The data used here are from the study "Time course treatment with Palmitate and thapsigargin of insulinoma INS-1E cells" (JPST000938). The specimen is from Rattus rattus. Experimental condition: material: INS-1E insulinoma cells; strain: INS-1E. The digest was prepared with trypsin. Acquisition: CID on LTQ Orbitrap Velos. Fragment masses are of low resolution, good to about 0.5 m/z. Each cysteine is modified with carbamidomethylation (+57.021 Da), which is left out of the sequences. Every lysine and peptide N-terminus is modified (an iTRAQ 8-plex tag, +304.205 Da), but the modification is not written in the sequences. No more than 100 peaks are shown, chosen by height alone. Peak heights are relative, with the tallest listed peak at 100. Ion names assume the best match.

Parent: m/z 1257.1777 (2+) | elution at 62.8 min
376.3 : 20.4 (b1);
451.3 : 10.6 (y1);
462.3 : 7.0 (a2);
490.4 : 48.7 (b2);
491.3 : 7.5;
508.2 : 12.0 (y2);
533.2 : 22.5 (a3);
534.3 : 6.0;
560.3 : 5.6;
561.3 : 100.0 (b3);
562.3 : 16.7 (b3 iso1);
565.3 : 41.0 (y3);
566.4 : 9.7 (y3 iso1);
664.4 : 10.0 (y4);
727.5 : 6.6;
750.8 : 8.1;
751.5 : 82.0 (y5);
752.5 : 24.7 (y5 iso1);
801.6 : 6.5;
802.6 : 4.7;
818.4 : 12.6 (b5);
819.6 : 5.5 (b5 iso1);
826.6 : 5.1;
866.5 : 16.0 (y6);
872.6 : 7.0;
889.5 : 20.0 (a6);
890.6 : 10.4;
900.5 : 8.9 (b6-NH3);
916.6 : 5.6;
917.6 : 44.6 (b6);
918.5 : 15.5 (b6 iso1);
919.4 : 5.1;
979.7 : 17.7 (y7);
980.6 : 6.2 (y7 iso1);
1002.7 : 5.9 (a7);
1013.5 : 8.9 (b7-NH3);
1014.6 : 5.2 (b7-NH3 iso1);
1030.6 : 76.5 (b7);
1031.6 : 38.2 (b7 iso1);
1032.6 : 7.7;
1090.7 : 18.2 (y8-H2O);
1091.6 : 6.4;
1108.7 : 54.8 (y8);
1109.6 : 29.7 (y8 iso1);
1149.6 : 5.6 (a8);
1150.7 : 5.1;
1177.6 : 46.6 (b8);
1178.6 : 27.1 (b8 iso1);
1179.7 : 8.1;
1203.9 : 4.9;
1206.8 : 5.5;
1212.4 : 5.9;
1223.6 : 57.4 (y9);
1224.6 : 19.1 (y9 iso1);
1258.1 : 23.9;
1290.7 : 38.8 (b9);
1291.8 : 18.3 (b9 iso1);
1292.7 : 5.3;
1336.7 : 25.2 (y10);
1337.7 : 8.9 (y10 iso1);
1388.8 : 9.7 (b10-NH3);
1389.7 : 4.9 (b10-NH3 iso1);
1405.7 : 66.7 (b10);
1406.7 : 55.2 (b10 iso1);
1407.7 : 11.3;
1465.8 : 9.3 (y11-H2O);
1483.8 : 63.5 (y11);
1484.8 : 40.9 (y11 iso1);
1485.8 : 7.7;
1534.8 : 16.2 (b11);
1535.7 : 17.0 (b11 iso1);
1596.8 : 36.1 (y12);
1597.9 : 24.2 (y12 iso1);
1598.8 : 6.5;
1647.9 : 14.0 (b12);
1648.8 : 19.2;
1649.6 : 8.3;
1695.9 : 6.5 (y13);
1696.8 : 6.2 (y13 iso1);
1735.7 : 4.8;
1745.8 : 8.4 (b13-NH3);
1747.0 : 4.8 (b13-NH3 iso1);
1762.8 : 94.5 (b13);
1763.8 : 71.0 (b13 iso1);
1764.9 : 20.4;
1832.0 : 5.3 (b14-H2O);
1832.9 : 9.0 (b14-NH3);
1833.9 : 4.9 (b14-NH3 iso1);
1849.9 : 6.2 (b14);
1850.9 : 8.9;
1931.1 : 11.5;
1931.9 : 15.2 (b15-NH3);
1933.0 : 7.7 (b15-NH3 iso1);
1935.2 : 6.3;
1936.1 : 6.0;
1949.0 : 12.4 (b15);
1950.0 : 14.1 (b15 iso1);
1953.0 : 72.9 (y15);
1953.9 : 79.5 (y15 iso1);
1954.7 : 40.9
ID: ANAPCVIFIDELDSVGGK
Conf.: almost certain
Modifications: only the fixed ones
Molecular formula: C97[13C]14H181N27[15N]2O34S
Theoretical neutral mass: 2512.3457 Da
Error: -1.9 ppm
Explained intensity: 86%
Protein: ATP-dependent zinc metalloprotease YME1L1 (Yme1l1, Q925S8)
Measured neutral mass: 2512.341 Da